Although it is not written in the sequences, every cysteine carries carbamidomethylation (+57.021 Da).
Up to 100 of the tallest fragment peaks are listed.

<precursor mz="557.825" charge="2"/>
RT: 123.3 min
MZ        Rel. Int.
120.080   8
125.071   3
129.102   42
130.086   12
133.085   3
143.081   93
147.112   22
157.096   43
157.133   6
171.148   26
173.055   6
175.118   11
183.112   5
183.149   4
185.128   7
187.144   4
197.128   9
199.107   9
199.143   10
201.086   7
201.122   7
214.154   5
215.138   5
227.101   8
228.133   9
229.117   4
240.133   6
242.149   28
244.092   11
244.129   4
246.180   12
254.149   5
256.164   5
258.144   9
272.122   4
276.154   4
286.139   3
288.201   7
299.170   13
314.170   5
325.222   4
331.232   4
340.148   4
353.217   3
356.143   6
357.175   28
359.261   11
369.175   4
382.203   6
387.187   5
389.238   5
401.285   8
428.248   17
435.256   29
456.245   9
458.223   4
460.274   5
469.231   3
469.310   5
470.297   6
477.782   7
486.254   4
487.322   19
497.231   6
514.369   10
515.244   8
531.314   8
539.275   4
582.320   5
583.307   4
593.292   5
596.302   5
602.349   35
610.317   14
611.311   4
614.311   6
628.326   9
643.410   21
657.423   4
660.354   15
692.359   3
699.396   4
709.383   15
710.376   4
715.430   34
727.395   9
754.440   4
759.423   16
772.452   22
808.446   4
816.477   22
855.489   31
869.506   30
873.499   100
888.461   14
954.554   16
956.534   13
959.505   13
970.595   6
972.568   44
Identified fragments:
y8	873.499
b1	143.081
y9	972.568
int VG	157.096
y1-18	129.102
y5	602.349
y6	715.430
y8-18	855.489
int IDQ	357.175
b2	242.149
y7	816.477
y1	147.112
y4	487.322
y8-18^2+	428.248
y9-18	954.554
b6-18	610.317
b3	299.170
y2	246.180
y1-17	130.086
y3	359.261
int DQ	244.092
b6	628.326
int DQLV	456.245
int TI-18	197.128
int VGT	258.144
int ID-28	201.122
y9-18^2+	477.782
int VGT-18	240.133
b4-18	382.203
y4-17	470.297
y4-18	469.310
a2	214.154
int GTID	387.187
int TI	215.138
int ID	229.117
int TIDQ	458.223
int TI-28	187.144
What it could be:
#1 (+43.01)-VVGTIDQLVK (very strong, 99%)
Elemental formula: C49H87N13O16
Theoretical neutral mass: 1113.6394 Da
Bonds covered: 9 of 9
Species: Homo sapiens
Order not fixed by the main ion series: none

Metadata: Species: Homo sapiens. HEK293 protein digest; peptides focused on 7 cm IPG strips (pH 3-10 linear or other gradients), strips cut into pieces, peptides eluted and analysed by LC-MS/MS on a Q Exactive. Conditions of this sample: run type: fraction series; strain: HEK293; material: cells; dose: 1 mg peptide; fraction: 01. The enzyme used for digestion was trypsin. The data were collected using HCD fragmentation.